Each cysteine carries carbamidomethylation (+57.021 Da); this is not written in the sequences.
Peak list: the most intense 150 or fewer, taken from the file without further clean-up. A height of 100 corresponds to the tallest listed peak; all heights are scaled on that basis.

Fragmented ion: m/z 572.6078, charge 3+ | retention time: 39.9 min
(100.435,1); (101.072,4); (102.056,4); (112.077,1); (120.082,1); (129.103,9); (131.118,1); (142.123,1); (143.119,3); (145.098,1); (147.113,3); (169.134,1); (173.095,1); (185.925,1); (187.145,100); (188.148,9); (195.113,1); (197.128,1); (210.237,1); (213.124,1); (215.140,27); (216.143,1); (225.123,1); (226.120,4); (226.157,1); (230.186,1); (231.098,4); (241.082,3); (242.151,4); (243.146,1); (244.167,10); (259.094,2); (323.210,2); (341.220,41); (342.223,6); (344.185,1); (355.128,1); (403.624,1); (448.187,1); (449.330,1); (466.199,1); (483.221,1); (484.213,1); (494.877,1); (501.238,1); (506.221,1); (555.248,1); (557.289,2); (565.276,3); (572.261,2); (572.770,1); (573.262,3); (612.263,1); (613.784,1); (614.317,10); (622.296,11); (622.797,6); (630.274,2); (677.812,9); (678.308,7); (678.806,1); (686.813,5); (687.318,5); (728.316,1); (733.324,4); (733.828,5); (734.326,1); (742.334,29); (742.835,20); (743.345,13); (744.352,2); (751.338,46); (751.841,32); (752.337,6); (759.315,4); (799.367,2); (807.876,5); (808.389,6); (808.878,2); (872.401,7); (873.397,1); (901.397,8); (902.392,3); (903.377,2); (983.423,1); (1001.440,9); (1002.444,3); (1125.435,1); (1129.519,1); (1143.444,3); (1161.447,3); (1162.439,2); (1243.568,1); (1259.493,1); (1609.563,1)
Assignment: TLEENKEEEGSEPPK [high, 99%]
Mods: none; Matched intensity: 81%; Bonds covered: 12 of 14; From protein: Peptidyl-prolyl cis-trans isomerase E (PPIE, Q9UNP9); Residues whose order the peaks leave open: S11-E12
Labelled peaks: 187.145 = a2+; 751.338 = y13++; 341.220 = y3+; 751.841 = y13++ iso1; 742.334 = y13-H2O++; 215.140 = b2+; 742.835 = y13-H2O++ iso1; 622.296 = y11++; 614.317 = y6+; 244.167 = y2+; 1001.440 = y9+; 129.103 = y1-H2O+; 188.148 = a2+ iso1; 677.812 = y12-H2O++; 678.308 = y12-H2O++ iso1; 872.401 = y8+; 752.337 = y13++ iso2; 622.797 = y11++ iso1; 342.223 = y3+ iso1; 687.318 = y12++ iso1; 807.876 = y14++; 686.813 = y12++; 231.098 = int EE-CO; 102.056 = imm. E; 565.276 = y10++; 1002.444 = y9+ iso1; 147.113 = y1+; 241.082 = int EE-H2O; 323.210 = y3-H2O+; 557.289 = y5+; 799.367 = y14-NH3++; 259.094 = int EE; 243.146 = int NK; 226.157 = y2-H2O+; 873.397 = y8+ iso1; 1129.519 = y10+; 216.143 = b2+ iso1; 678.806 = y12-H2O++ iso2; 197.128 = b2-H2O+; 728.316 = b13-NH3++; 1243.568 = y11+; 983.423 = y9-H2O+; 613.784 = y11-NH3++; 195.113 = int PP; 344.185 = b3+

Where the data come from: Taxon: Homo sapiens. The sample was digested using trypsin. The experiment used HCD for fragmentation.